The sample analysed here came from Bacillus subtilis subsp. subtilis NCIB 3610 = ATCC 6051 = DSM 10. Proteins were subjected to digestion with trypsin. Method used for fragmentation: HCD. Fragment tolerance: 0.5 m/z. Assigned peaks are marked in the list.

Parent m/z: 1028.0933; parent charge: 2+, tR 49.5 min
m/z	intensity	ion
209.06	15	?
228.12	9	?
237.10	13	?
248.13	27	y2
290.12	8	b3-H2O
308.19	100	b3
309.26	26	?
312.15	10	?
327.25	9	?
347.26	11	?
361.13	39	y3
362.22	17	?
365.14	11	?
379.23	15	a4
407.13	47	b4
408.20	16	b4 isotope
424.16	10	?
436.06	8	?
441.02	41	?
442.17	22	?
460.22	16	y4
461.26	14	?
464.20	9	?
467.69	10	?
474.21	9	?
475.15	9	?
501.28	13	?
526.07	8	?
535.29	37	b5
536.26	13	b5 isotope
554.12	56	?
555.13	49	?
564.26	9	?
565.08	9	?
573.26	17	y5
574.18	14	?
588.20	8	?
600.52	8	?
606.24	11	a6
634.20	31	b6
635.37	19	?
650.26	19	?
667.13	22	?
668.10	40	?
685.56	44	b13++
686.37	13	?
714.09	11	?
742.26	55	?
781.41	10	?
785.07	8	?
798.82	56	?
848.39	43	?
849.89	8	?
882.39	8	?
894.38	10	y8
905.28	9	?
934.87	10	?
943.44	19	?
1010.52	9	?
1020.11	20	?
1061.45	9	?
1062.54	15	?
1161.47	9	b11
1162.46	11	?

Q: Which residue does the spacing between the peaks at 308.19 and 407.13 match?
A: The two peaks differ by 98.94; this matches valine (V), residue mass 99.07.

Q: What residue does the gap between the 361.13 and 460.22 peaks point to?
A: Spacing 99.09 -> valine (V), residue mass 99.07.

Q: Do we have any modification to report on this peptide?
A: No modifications to list.

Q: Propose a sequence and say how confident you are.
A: VAHVQVGNNLEHALLVLTK
Chance of being right: 99%
Lower-ranked matches: none

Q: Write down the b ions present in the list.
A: b3, b4, b5, b6, b11 and b13.

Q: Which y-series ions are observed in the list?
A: y2, y3, y4, y5 and y8.

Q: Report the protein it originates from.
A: Cyclic di-AMP receptor B (darB, O31698), residues 24 to 42.

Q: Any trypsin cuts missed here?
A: Zero missed sites.